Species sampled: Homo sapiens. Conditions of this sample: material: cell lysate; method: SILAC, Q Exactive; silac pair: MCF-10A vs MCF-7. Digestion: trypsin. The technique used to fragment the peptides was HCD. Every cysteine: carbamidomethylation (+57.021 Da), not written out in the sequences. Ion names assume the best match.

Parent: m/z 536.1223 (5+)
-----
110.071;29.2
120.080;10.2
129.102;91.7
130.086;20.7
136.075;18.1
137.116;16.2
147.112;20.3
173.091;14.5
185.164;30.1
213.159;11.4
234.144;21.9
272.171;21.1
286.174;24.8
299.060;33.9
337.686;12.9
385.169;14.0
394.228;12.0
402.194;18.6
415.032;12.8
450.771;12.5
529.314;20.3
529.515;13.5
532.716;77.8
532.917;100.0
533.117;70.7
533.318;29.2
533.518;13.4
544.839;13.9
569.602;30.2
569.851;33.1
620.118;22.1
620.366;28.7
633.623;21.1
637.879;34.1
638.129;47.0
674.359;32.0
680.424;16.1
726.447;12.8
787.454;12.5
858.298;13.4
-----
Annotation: immonium H 110.071 | y1-18 129.102 | y1-17 130.086 | y1 147.112 | y2 234.144 | b4-17 385.169 | b4 402.194 | p-17^5 532.716 | p-17^5 isotope 532.917 | p-17^5 2nd isotope 533.117 | p-17^5 3rd isotope 533.318 | y18^3 680.424
Plausible peptides:
- KASDVHEVRKVLGEKGKNIKIISK, probability 60%